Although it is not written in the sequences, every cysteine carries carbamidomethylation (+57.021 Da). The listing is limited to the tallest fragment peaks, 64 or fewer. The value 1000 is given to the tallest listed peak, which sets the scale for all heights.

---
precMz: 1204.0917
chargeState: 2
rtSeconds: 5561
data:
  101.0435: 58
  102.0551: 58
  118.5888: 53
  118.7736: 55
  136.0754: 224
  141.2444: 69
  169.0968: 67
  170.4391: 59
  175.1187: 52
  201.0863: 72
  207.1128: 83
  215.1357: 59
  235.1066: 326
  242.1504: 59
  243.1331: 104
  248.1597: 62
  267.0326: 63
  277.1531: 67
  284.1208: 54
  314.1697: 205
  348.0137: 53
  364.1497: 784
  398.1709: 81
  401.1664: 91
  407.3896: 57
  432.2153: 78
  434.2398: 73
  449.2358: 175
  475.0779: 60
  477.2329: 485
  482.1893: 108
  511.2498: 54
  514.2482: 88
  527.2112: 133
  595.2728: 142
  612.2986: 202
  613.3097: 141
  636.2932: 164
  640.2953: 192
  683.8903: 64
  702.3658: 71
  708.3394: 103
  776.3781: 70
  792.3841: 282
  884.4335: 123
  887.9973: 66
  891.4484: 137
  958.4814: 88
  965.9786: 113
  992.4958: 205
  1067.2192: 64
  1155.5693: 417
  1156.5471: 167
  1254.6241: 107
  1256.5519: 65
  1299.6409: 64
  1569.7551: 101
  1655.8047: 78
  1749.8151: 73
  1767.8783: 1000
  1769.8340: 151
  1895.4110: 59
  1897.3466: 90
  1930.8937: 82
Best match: YAELYPTSDLVYTVGVSDWTK 99%
PTMs: none
Monoisotopic mass: 2406.1631 Da
Precursor error: +2.4 ppm
Explained intensity: 68%
Bonds covered: 13 of 20
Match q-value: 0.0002
Protein match: rhamnogalacturonan endolyase (AXG93_731s1150, A0A176VQJ8)
Protein positions: 486-506
Organism: Marchantia polymorpha
Neutral mass: 2406.169 Da
Explained peaks: imm. E at 102.06; imm. Y at 136.08; AE internal at 201.09; a2 at 207.11; b2 at 235.11; EL internal at 243.13; y2 at 248.16; LY internal at 277.15; AEL internal at 314.17; b3 at 364.15; PTSD internal at 401.17; y3 at 434.24; a4 at 449.24; b4 at 477.23; PTSDL internal at 514.25; a5 at 612.30; y5 at 636.29; b5 at 640.30; y14-H2O 2+ at 776.38; y7 at 792.38; y16 2+ at 884.43; y8 at 891.45; y17 2+ at 965.98; y9 at 992.50; y10 at 1155.57; y11 at 1254.62; y14 at 1569.76; y16 at 1767.88

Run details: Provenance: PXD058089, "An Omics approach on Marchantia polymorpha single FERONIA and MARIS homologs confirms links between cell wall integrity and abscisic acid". Taxon: Marchantia polymorpha. The digestion used trypsin. Mass spectrometer Q Exactive Plus, fragmentation HCD.